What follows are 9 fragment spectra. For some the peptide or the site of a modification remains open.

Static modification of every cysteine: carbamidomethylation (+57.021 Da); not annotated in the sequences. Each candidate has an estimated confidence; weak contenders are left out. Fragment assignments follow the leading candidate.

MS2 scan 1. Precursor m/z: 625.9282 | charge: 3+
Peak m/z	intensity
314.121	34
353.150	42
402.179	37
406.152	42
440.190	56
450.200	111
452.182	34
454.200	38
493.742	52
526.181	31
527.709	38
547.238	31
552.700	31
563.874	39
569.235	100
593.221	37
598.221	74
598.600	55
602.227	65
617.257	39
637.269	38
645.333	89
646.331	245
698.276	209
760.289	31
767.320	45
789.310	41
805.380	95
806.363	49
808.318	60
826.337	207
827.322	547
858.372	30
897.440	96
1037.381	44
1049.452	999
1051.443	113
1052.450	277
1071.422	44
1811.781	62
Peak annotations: y6 at 645.333, y7 +C at 805.380, y9 +PM[Oxidation] at 1049.452, y14^2 at 826.337, b3 +HSQ at 353.150, b4 +T at 454.200, b5 +D at 569.235, b6 +Q[Deamidated] at 698.276, b7 +E at 827.322, b9 +PM[Oxidation] at 1071.422, b14^2 at 808.318, internal VGMN at 402.179
Interpretation: HSQTDQ[Deamidated]EPM[Oxidation]CPVGMNK
ID confidence: 0.70
Other contenders: HSQTDQ[Deamidated]EP[Oxidation]MCPVGMNK (0.30)
The doubt is over which residue is modified.

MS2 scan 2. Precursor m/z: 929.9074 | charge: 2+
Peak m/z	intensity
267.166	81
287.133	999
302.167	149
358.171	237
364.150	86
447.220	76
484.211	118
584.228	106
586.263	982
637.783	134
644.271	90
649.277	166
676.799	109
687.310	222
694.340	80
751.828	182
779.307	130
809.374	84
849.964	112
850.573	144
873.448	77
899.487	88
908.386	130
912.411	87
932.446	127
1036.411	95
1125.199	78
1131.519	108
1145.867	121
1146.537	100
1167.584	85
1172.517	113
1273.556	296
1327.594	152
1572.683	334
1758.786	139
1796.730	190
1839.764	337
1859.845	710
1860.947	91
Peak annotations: y3 +PGN at 287.133, y4 +A at 358.171, y6 +PM at 586.263, y7 +T at 687.310, b8 at 908.386, b10 +TY at 1172.517, b11 +T at 1273.556, b14 +PMA at 1572.683, b12-H2O^2 at 676.799
Interpretation: ECPEGHVVTYTPMAPGN
ID confidence: 0.85
Other contenders: another sequence or form (0.15)

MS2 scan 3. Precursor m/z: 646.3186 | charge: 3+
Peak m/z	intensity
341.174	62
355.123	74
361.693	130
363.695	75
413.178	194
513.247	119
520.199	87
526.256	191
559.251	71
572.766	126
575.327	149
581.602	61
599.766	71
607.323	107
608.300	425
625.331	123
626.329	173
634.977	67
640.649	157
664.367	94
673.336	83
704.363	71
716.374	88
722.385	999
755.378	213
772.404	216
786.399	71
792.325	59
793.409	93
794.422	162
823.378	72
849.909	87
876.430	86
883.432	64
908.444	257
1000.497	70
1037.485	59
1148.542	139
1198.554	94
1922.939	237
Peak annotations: y3 +HQE at 413.178, y6 +PVI at 722.385, y6^2 at 361.693, y7 +A at 793.409, y8 +D at 908.444, y9 +E at 1037.485, b5 at 526.256, b6 +V at 625.331, b7 +F at 772.404, b10^2 +QED at 572.766, y6-H2O at 704.363, y10-NH3 at 1148.542, b6-H2O at 607.323, b6-NH3 at 608.300, b7-NH3 at 755.378, b8-NH3 at 883.432, b11-NH3 at 1198.554, b11-NH3^2 at 599.766, p-NH3^3 at 640.649, internal FQED at 520.199, internal PVIHQ at 575.327
Interpretation: QKPDGVFQEDAPVIHQE
ID confidence: 0.99

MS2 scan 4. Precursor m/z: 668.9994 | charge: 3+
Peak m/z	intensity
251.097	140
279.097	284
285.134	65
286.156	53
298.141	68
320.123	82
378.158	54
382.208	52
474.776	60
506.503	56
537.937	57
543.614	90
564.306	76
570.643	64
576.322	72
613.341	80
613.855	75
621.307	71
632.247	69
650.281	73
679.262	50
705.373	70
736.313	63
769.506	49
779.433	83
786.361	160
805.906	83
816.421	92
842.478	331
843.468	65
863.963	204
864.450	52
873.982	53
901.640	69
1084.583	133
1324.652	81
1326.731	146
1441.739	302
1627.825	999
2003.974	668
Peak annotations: y8 at 842.478, y11^2 +VFH at 613.341, y12 +T at 1326.731, y13 +D at 1441.739, y14 +W at 1627.825, y15^2 +V at 863.963, b2 +DY at 279.097, b5 +VWD at 679.262, y14-NH3^2 at 805.906, internal FH at 285.134, internal VW at 286.156
Interpretation: DYVWDTVFHPSGAIEIR
ID confidence: 0.85
Other contenders: another sequence or form (0.15)

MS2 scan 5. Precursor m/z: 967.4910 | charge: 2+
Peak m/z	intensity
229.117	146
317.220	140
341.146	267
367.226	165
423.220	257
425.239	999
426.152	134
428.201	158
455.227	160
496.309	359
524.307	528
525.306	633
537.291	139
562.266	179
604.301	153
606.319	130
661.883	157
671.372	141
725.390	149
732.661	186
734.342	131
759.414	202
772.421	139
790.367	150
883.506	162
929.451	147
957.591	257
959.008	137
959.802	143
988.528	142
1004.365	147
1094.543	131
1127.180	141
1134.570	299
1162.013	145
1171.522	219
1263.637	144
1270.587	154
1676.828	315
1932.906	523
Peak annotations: y3 +AVK at 317.220, y12 at 1134.570, b4 at 425.239, b5 +V at 524.307, b6 +F at 671.372, b8 +EE at 929.451, a5 at 496.309
Interpretation: [Delta:H(2)C(2)]-AVLDVFEEGTEASAATAVK
ID confidence: 0.40
Other contenders: another sequence or form (0.60)

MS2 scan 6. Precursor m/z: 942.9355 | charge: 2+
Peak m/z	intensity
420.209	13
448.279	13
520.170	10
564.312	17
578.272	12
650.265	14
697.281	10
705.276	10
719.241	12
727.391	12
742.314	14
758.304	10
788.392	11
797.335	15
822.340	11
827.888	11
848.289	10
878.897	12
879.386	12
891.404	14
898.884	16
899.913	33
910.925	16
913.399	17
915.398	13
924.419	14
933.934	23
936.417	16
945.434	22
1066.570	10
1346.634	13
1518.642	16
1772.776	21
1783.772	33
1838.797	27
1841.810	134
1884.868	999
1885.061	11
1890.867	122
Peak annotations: y4 at 420.209, y6 +SA at 578.272, y14 at 1518.642, b6-H2O at 564.312, p-H2O^2 at 933.934, p at 1884.868
Interpretation: LPVGSQCSVDLESASGEK, carrying a sodium ion in place of a proton (+21.982 Da) at an undetermined site
ID confidence: 0.40
Other contenders: another sequence or form (0.60)

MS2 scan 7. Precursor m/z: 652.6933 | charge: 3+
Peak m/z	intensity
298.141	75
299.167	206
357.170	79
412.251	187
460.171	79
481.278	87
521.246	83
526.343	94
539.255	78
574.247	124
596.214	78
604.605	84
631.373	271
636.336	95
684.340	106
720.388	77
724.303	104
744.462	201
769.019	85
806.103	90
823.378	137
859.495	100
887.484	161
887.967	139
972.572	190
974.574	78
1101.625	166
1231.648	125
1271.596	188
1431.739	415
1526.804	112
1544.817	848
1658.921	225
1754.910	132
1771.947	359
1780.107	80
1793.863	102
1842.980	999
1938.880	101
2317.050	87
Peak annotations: y5 at 631.373, y6 +I at 744.462, y7 +D at 859.495, y8 +L at 972.572, y9 +E at 1101.625, y12 +NSE at 1431.739, y13 +L at 1544.817, y15 +NI at 1771.947, y16 +A at 1842.980, b3 +IAN at 299.167, b4 +I at 412.251, y13-H2O at 1526.804, y15-NH3 at 1754.910, internal NSEE at 460.171
Interpretation: IANILNSEELDIQDLKK
ID confidence: 0.99

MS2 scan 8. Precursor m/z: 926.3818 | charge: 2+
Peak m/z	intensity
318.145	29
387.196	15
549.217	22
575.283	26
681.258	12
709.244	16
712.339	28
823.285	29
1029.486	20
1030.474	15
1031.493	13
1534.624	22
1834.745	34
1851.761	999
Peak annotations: y3 +PDR at 387.196, y5 +ST at 575.283, y6 +H at 712.339, y9 +PGY at 1029.486, y13 at 1534.624, b2 +[Delta:H(2)C(2)]-YQ at 318.145, b4 +CA at 549.217, b5 +C at 709.244, b6 +N at 823.285, p at 1851.761
Interpretation: [Delta:H(2)C(2)]-YQCACNPGYHSTPDR
ID confidence: 0.85
Other contenders: another sequence or form (0.15)

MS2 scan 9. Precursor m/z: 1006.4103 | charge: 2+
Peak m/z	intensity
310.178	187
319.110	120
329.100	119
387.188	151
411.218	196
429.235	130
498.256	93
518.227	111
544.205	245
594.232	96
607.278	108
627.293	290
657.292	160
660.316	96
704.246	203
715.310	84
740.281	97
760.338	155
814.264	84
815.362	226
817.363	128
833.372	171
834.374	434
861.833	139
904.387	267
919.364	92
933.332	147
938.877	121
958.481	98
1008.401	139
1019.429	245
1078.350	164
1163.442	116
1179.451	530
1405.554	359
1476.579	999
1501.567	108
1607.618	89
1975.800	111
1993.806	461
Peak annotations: y6 at 607.278, y8 +PE at 833.372, b4 at 429.235, b7 +SED at 760.338, b8 +G at 817.363, b9 +S at 904.387, b10 +D at 1019.429, b11 +C at 1179.451, b13 +PE at 1405.554, b14 +A at 1476.579, b15 +M at 1607.618, y4-H2O at 387.188, y5-H2O at 518.227, y8-H2O at 815.362, b3-H2O at 310.178, b4-H2O at 411.218, b5-H2O at 498.256, b6-H2O at 627.293, internal PEAMD at 544.205, internal PEAMDL at 657.292
Interpretation: EVVTSEDGSDCPEAMDLGT
ID confidence: 0.99

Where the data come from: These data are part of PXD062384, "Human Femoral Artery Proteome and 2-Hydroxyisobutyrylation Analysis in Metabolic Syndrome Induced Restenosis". The sample derives from Homo sapiens. The study examines how metabolic syndrome relates to restenosis after stenting in peripheral arterial disease, profiling the proteome and lysine 2-hydroxyisobutyrylation (Khib) in human femoral artery tissue. Whole-proteome and Khib-modified peptide analyses were performed on restenotic vessels from patients with and without metabolic syndrome. Digestion was done with trypsin. Instrument used: timsTOF Pro. The software merged each recognised isotope cluster into one peak at charge 1.